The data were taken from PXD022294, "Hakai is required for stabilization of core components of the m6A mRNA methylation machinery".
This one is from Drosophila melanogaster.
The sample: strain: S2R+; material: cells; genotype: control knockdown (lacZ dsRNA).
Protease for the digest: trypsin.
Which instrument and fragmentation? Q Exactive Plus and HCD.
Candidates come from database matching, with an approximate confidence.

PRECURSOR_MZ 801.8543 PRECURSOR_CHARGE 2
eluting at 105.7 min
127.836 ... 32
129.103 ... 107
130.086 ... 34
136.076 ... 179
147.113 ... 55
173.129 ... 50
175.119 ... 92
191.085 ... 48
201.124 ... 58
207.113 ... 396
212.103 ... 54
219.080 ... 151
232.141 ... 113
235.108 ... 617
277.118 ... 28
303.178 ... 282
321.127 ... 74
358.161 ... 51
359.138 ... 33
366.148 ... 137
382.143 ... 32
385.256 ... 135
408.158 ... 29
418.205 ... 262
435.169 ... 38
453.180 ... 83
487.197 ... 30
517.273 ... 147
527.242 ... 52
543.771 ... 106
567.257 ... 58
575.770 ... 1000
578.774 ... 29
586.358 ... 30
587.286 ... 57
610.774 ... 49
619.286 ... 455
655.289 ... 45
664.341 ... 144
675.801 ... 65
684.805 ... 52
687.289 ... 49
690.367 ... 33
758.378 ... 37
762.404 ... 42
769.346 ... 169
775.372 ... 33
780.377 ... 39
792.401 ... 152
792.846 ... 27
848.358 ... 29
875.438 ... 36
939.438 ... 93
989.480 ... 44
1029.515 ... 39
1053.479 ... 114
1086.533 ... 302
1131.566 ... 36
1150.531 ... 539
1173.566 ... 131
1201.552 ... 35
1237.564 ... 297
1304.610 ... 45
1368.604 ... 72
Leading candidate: AYMSPNM[Oxidation]QFVDAGR (confidence 99%)
Chemical formula: C68H103N19O22S2
Calculated mass: 1601.6966 Da
Share of listed intensity explained: 84%
From protein: Secretory 24CD, isoform C (Sec24CD, M9PC99)
Location: 530-543
Species: Drosophila melanogaster
Neutral mass: 1601.694 Da
Order not shown by the fragments: A1-Y2
Assigned peaks: 136.076 is imm Y; 175.119 is y1+; 191.085 is int(MS-CO); 207.113 is a2+; 212.103 is int(PN); 219.080 is int(MS); 232.141 is y2+; 235.108 is b2+; 303.178 is y3+; 359.138 is int(PNM[Oxidation]); 366.148 is b3+; 382.143 is int(YMS); 418.205 is y4+; 435.169 is b4-H2O+; 453.180 is b4+; 487.197 is int(PNM[Oxidation]Q); 517.273 is y5+; 527.242 is y9++; 543.771 is y10-CH4SO++; 567.257 is y10-NH3++; 575.770 is y10++; 587.286 is y11-CH4SO++; 610.774 is y11-NH3++; 619.286 is y11++; 664.341 is y6+; 675.801 is y12-H2O++; 684.805 is y12++; 775.372 is y7-NH3+; 792.401 is y7+; 792.846 is prec-H2O++; 875.438 is y8-CH4SO+; 939.438 is y8+; 989.480 is y9-CH4SO+; 1053.479 is y9+; 1086.533 is y10-CH4SO+; 1150.531 is y10+; 1173.566 is y11-CH4SO+; 1237.564 is y11+; 1304.610 is y12-CH4SO+; 1368.604 is y12+